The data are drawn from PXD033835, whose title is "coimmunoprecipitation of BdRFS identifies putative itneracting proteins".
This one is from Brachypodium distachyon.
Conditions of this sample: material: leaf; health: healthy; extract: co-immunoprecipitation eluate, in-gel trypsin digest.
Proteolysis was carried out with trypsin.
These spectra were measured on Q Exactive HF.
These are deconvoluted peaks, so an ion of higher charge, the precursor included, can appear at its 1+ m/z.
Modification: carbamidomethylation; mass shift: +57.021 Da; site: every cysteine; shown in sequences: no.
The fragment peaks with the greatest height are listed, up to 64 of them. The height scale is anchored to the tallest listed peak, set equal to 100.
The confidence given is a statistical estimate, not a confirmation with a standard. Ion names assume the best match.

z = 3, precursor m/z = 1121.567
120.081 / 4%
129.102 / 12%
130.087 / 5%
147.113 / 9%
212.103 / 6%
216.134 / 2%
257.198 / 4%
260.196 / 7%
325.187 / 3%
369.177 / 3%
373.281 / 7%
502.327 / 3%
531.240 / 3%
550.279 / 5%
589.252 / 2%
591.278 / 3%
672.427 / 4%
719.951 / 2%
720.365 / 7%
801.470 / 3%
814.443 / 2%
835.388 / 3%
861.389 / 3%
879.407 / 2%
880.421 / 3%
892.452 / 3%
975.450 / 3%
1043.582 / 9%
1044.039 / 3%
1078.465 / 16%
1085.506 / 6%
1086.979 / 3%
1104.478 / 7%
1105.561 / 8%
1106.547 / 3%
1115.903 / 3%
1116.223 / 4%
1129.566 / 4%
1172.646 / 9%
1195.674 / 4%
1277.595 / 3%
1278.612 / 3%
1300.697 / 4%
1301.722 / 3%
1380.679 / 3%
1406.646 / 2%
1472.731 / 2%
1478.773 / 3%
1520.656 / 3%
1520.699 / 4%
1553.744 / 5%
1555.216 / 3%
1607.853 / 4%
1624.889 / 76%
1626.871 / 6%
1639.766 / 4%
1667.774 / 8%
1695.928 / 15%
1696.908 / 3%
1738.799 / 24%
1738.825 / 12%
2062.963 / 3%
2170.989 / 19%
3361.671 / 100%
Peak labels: 147.113 (y1 +K); 260.196 (y2 +L); 373.281 (y3 +L); 502.327 (y4 +E); 672.427 (y6 +GL); 801.470 (y7 +E); 1172.646 (y10 +ENK); 1300.697 (y11 +Q); 1624.889 (y14 +PNI); 1695.928 (y15 +A); 1129.566 (y21²⁺); 1553.744 (y29²⁺); 257.198 (b2 +KK); 129.102 (b2²⁺); 720.365 (b6); 892.452 (b8 +AT); 1105.561 (b10 +NV); 1277.595 (b12 +GD); 1406.646 (b13 +E); 1520.699 (b15 +GG); 1667.774 (b16 +F); 1738.799 (b17 +A); 975.450 (b19²⁺ +PN); 2062.963 (b20 +I); 130.087 (y1-NH3); 1607.853 (y14-NH3); 861.389 (b17-NH3²⁺); 1639.766 (a16); 1115.903 (precursor-NH3³⁺); 212.103 (int PN); 325.187 (int PNI); 120.081 (imm F)
Likeliest peptide: KKYGQDATNVGDEGGFAPNIQENKEGLELLK (confident)
Mods: none; Share of listed intensity explained: 51%